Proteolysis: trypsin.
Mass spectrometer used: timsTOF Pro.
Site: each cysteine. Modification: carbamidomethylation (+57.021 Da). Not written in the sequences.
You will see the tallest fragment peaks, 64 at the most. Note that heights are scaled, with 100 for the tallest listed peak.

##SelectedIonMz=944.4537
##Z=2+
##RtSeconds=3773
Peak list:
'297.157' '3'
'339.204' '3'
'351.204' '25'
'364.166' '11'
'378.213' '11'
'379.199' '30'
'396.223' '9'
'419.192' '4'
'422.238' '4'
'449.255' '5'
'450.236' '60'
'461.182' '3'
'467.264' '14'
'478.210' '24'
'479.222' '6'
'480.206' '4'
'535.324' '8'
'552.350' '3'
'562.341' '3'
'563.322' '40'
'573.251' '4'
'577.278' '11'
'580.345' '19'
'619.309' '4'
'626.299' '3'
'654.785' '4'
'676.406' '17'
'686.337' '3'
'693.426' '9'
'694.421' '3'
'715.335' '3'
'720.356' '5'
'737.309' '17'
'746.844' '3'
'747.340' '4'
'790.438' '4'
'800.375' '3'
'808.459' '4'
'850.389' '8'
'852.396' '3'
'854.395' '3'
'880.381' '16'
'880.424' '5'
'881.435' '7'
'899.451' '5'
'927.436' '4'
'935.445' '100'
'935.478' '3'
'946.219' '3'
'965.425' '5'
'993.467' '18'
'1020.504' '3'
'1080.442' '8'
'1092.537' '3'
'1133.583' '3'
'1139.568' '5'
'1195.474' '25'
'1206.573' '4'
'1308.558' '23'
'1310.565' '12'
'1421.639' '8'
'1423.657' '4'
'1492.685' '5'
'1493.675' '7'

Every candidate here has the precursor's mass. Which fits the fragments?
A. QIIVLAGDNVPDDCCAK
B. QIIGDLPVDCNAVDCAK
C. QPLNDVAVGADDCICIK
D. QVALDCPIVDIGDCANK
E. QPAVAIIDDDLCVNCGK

Candidate E.

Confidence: confident, 99%
Fragment annotation:
297.157: b3
339.204: internal PAVA
364.166: y3
378.213: b4-H2O
379.199: b4-NH3
396.223: b4
449.255: b5-H2O
450.236: b5-NH3
461.182: y4-NH3
467.264: b5
478.210: y4
552.350: a6
562.341: b6-H2O
563.322: b6-NH3
577.278: y5
580.345: b6
654.785: y11^2
676.406: b7-NH3
693.426: b7
737.309: y6
746.844: y13^2
747.340: y13^2 13C
790.438: b8-H2O
808.459: b8
850.389: y7
880.424: y16^2
935.445: precursor-H2O^2
965.425: y8
1020.504: b10-H2O
1080.442: y9
1133.583: b11-H2O
1195.474: y10
1308.558: y11
1421.639: y12
1492.685: y13